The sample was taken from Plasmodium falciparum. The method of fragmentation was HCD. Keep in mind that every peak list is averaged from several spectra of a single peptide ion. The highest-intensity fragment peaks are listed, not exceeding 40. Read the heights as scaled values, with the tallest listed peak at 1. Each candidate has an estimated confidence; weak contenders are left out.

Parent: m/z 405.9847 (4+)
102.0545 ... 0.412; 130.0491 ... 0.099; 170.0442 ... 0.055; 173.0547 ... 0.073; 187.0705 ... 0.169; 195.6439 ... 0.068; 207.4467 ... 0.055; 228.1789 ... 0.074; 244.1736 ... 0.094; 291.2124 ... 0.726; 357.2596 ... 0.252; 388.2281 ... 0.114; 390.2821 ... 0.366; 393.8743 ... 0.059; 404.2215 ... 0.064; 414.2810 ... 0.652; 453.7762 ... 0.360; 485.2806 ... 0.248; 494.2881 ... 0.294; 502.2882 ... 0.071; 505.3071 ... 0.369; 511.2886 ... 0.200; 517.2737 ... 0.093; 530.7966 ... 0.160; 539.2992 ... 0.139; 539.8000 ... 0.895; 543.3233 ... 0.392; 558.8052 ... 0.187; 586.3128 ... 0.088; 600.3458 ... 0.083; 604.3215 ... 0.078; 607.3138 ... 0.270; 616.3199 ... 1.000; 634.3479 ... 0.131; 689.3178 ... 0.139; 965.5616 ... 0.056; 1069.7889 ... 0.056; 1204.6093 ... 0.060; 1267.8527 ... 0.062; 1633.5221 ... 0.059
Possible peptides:
1) (itraq4)-VLGEGDK(itraq4)EDVK(itraq4) (very high)
PTMs: an iTRAQ 4-plex tag on the N-terminus, an iTRAQ 4-plex tag on K7 and an iTRAQ 4-plex tag on K11 | Cleavages seen: 10 of 10
Interpreted peaks: 291.2124 y1; 390.2821 y2; 195.6439 y2^2+; 505.3071 y3; 634.3479 y4; 453.7762 y5^2+; 511.2886 y6^2+; 539.8000 y7^2+; 604.3215 y8^2+; 244.1736 b1; 357.2596 b2; 414.2810 b3; 543.3233 b4; 600.3458 b5; 494.2881 b7^2+; 558.8052 b8^2+; 616.3199 b9^2+; 502.2882 y6-H2O^2+; 530.7966 y7-H2O^2+; 485.2806 b7-H2O^2+; 607.3138 b9-H2O^2+; 173.0547 internal GD; 187.0705 internal GE; 388.2281 internal DK(itraq4); 517.2737 internal DK(itraq4)E; 102.0545 immonium E